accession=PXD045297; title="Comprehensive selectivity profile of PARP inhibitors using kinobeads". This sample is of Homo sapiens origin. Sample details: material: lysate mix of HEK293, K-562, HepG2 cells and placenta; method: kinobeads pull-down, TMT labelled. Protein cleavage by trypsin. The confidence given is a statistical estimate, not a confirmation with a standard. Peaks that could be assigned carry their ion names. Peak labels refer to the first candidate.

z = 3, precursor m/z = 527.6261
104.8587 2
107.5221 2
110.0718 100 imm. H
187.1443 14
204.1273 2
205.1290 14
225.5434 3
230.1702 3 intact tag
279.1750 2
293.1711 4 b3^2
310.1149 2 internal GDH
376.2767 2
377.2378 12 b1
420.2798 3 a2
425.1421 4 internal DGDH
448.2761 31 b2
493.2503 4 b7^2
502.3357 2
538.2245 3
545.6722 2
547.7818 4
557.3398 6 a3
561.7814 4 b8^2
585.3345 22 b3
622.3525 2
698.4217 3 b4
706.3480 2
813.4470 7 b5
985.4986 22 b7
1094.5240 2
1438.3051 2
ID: (+229.16)-FAHIDGDHLTLL, 99%
Mods: a TMT 6/10/11-plex tag on the N-terminus | Molecular formula: C70[13C]4H114N17[15N]O20 | Intensity explained: 79% | Cleavages seen: 7 of 11 | Organism: Homo sapiens | Order not shown by the fragments: G6-D7, L9-L12